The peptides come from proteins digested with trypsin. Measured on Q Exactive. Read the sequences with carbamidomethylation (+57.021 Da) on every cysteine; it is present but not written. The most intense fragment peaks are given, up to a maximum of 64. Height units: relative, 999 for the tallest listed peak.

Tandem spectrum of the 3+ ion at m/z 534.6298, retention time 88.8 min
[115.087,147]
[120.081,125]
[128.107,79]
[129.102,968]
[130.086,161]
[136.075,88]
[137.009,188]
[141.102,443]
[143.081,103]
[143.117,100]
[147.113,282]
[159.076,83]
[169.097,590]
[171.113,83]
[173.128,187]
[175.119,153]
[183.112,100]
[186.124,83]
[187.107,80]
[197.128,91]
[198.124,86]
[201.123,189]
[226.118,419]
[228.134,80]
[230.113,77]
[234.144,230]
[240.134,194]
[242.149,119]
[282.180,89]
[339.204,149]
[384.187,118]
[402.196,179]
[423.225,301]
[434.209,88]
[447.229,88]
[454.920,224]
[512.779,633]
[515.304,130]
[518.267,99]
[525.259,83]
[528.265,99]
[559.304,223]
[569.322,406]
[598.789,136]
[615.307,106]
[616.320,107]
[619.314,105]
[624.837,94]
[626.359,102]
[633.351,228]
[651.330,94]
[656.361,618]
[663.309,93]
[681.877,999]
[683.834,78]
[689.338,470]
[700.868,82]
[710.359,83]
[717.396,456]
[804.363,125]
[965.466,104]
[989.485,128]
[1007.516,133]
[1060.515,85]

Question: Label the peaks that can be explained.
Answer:
| m/z | ion |
|---|---|
| 141.102 | a2 |
| 169.097 | b2 |
| 175.119 | y1 |
| 240.134 | b3 |
| 339.204 | internal PQL |
| 454.920 | y12 3+ |
| 512.779 | y9 2+ |
| 515.304 | y4 |
| 569.322 | y10 2+ |
| 624.837 | y11-NH3 2+ |
| 633.351 | y11 2+ |
| 681.877 | y12 2+ |
| 710.359 | y6-NH3 |
| 717.396 | y13 2+ |

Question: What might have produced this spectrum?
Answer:
1. APAPQLPSIPDRSPR | 0.99